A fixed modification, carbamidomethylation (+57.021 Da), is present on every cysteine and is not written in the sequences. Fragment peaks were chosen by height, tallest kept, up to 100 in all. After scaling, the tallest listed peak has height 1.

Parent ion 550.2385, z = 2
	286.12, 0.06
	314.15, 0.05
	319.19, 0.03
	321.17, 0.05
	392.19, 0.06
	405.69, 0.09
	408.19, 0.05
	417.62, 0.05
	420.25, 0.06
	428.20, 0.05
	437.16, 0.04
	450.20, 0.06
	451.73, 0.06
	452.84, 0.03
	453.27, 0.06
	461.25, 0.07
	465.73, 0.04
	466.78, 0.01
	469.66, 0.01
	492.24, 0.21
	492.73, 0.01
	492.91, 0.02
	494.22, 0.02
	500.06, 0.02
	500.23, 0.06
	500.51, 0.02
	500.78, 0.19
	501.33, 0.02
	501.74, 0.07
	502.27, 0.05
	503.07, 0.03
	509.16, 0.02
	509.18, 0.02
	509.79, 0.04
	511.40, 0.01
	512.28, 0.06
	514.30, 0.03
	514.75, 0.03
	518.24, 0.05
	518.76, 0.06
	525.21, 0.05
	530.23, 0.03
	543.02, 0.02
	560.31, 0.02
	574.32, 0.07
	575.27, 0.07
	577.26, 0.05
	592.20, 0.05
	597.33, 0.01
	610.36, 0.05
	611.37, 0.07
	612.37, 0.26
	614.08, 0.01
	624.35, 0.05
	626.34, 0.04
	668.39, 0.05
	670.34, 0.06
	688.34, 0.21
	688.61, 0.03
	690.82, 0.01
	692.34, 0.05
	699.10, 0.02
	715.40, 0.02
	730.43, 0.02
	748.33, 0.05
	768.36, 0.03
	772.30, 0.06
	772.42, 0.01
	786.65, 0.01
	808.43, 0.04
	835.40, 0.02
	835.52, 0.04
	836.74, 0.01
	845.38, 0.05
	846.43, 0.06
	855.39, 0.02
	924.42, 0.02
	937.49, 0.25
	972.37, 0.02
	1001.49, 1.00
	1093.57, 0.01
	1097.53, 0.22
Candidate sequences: {"S[Phospho]PFLHSGM[Oxidation]K": 0.90}
Modified residues: phosphorylation on S1 and oxidation on M8
Calculated mass: 1098.4569 Da
Source protein: AT-rich interactive domain-containing protein 1A (ARID1A, O14497)
Measured neutral mass: 1098.462 Da
Annotated peaks:
mz,ion
575.27,y(5)
688.34,y(6)
835.40,y(7)
525.21,b(4)
670.34,y(6)-H2O
314.15,b(3)-H3PO4
855.39,b(8)-H3PO4
428.20,b(8)-H3PO4 2+

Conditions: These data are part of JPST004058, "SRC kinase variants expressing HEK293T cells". Sample organism: Homo sapiens. Recorded for this sample: strain: HEK293T; material: cell lysate; extract: TiO2 phosphopeptide enrichment. Proteolysis was carried out with trypsin.